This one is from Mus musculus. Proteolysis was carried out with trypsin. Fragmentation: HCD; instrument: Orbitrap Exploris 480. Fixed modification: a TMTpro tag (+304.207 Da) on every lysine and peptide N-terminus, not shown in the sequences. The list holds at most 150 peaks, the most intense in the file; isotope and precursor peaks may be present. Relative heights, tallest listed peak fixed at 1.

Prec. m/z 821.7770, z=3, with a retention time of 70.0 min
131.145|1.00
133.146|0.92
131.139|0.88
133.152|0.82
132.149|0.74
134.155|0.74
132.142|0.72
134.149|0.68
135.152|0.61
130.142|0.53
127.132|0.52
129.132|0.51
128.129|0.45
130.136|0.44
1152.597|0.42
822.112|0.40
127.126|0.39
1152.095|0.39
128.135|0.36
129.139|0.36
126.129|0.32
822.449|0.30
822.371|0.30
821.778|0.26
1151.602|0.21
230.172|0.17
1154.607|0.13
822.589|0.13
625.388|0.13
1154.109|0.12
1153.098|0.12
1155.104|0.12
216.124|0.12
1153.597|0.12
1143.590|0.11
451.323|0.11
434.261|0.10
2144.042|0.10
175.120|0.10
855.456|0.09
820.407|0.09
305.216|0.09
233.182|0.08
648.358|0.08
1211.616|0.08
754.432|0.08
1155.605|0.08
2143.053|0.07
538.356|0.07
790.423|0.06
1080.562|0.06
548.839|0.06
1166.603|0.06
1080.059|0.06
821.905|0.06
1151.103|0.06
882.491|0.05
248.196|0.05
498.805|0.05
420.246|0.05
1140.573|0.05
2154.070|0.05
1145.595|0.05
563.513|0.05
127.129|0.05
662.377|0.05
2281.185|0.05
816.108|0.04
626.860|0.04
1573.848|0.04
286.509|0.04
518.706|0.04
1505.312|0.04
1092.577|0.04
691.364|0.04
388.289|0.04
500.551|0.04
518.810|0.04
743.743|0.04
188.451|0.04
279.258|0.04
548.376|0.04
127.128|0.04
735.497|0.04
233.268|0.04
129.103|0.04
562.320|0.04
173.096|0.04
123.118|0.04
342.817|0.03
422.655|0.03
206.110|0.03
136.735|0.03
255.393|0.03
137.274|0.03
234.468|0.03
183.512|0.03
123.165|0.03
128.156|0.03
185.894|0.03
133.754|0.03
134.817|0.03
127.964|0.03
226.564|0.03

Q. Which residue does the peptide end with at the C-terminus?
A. Lysine, symbol K.

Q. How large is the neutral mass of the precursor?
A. Using (m/z − 1.00728) × 3, the mass is 2462.309 Da.

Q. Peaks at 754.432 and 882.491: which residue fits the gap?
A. The gap amounts to 128.059; the matching residue is glutamine (Q) at residue mass 128.059.

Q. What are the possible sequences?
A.
1. EGAEEKAEEQESSK: almost certain, 99%

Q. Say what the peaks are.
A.
| m/z | ion |
|---|---|
| 126.129 | tag reporter |
| 127.126 | tag reporter |
| 127.128 | tag reporter |
| 127.129 | tag reporter |
| 127.132 | tag reporter |
| 128.129 | tag reporter |
| 128.135 | tag reporter |
| 129.132 | tag reporter |
| 129.139 | tag reporter |
| 130.136 | tag reporter |
| 130.142 | tag reporter |
| 131.139 | tag reporter |
| 131.145 | tag reporter |
| 132.142 | tag reporter |
| 132.149 | tag reporter |
| 133.146 | tag reporter |
| 133.152 | tag reporter |
| 134.149 | tag reporter |
| 134.155 | tag reporter |
| 135.152 | tag reporter |
| 305.216 | tag ion |
| 434.261 | b1 |
| 451.323 | y1 |
| 538.356 | y2 |
| 562.320 | b3 |
| 625.388 | y3 |
| 626.860 | b6^2 |
| 662.377 | b7^2 |
| 691.364 | b4 |
| 754.432 | y4 |
| 816.108 | precursor-NH3^3 |
| 821.778 | precursor^3 |
| 822.112 | precursor^3 isotope |
| 822.449 | precursor^3 2nd isotope |
| 855.456 | b10^2 |
| 882.491 | y5 |
| 1140.573 | y7 |
| 1211.616 | y8 |